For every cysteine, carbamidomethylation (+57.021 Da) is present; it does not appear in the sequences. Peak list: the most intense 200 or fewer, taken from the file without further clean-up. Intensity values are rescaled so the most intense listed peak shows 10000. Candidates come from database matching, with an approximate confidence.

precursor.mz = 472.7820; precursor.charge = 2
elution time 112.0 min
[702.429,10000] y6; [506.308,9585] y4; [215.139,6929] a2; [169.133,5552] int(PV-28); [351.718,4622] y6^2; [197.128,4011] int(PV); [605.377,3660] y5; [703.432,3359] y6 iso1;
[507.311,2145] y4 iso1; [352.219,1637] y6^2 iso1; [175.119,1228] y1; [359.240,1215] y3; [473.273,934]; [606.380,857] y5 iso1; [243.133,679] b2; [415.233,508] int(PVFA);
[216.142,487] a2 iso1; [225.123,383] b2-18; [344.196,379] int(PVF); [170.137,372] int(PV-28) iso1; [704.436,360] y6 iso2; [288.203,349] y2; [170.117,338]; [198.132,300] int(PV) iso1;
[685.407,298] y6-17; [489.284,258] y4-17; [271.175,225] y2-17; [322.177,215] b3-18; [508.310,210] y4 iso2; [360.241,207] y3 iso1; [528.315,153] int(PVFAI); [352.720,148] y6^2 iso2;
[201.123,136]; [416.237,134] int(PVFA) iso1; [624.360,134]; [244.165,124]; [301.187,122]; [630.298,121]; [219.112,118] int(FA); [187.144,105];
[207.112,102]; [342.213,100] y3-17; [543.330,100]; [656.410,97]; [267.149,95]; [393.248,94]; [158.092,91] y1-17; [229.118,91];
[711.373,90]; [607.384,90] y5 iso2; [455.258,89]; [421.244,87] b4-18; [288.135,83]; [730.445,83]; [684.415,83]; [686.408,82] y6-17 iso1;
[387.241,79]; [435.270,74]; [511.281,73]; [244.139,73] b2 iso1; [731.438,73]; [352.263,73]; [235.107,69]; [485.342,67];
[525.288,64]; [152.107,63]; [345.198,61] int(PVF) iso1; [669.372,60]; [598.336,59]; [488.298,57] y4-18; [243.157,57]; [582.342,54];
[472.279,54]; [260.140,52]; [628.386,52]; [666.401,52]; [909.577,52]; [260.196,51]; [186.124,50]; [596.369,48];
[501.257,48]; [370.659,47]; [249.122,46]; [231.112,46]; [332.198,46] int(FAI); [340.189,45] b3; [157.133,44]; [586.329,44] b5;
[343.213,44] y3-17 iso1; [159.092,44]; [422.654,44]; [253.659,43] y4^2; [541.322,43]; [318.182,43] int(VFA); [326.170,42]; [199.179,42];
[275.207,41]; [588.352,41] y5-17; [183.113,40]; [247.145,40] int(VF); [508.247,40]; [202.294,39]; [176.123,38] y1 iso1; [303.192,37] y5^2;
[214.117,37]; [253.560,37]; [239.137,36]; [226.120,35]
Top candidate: EIPVFAIR - near certain, 99%
Modified residues: none
Elemental formula: C45H73N11O11
Share of listed intensity explained: 92%
Cleavages seen: 6 of 7
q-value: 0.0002
Species: Aquifex aeolicus
Measured neutral mass: 943.549 Da
Cleavage: one end was not made by the enzyme
Order not shown by the fragments: E1-I2

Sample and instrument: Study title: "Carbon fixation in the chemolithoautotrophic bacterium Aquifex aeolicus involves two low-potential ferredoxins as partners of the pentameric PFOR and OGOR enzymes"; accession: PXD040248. The biological source of the sample is Aquifex aeolicus. Conditions of this sample: strain: VF5; material: cells; medium: SME mineral medium with thiosulfate under H2/CO2; time: late exponential phase; extract: total protein extract (5% SDS), S-Trap digestion. Proteolytic enzyme: trypsin. Instrument: Q Exactive, HCD.